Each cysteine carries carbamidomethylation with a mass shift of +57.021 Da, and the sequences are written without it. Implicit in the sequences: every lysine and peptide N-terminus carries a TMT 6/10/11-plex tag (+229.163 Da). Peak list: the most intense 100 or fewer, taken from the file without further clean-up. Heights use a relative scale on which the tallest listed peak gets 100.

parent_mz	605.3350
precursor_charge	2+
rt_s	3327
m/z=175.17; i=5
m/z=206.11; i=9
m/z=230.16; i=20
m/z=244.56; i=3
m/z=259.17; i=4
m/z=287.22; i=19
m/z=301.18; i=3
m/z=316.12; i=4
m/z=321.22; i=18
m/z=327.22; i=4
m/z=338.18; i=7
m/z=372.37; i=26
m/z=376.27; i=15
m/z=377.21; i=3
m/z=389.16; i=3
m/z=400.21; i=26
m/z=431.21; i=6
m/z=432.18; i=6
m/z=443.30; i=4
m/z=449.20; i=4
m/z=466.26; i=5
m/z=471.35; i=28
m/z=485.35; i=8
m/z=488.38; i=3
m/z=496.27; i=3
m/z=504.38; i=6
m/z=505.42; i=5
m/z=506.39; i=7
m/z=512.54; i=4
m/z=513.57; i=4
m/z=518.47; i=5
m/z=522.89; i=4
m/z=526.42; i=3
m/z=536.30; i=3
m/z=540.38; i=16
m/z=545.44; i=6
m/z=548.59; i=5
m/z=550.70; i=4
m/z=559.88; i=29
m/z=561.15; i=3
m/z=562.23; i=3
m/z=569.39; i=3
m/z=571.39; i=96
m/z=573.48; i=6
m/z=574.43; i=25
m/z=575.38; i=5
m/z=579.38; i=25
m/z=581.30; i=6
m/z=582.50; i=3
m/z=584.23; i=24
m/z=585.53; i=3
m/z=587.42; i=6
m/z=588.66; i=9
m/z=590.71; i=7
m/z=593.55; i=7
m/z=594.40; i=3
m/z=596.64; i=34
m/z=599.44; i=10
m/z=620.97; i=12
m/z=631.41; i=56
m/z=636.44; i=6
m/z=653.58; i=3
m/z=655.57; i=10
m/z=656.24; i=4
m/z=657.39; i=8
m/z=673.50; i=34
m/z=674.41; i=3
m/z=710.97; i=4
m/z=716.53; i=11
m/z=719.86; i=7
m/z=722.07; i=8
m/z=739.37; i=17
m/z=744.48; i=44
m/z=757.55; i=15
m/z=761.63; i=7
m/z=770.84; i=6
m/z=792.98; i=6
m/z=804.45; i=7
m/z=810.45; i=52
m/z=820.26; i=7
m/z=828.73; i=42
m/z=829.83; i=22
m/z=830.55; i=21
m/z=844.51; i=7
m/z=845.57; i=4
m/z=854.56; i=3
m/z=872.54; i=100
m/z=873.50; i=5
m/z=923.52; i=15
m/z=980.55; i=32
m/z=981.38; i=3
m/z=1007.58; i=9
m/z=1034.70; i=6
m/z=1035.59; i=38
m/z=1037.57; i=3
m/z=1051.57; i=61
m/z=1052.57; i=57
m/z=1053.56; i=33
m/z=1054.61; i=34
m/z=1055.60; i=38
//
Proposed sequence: GIACLQYR, 99%
Calculated monoisotopic mass: 1208.6539 Da; Mass error: +1.3 ppm; Share of listed intensity explained: 37%; Backbone bonds with an ion: 7 of 7; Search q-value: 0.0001; Precursor neutral mass: 1208.655 Da; Order taken from the database: none
Interpreted peaks: 872.54 [b6] | 631.41 [b4] | 810.45 [y6] | 744.48 [b5] | 1035.59 [b7] | 596.64 [parent-H2O^2] | 471.35 [b3] | 372.37 [a2] | 400.21 [b2] | 579.38 [y4] | 287.22 [b1] | 321.22 [y2-NH3] | 739.37 [y5] | 923.52 [y7] | 1007.58 [a7] | 844.51 [a6] | 338.18 [y2] | 466.26 [y3] | 873.50 [b6 iso1] | 175.17 [y1] | 443.30 [a3] | 259.17 [a1] | 854.56 [b6-H2O]

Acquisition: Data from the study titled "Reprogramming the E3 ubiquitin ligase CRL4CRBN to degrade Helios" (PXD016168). The sample was sourced from Homo sapiens. Recorded for this sample: run type: fraction series; strain: Jurkat; material: cells; health: T-cell acute lymphoblastic leukemia cell line; time: 4 hours; tmt channels: vehicle (DMSO) x3, ALV1 1 µM, ALV2 1 µM; fraction: 8. Enzyme: trypsin. Fragment spectra were generated by CID and measured on Orbitrap Fusion Lumos. Fragment tolerance: 0.5 m/z.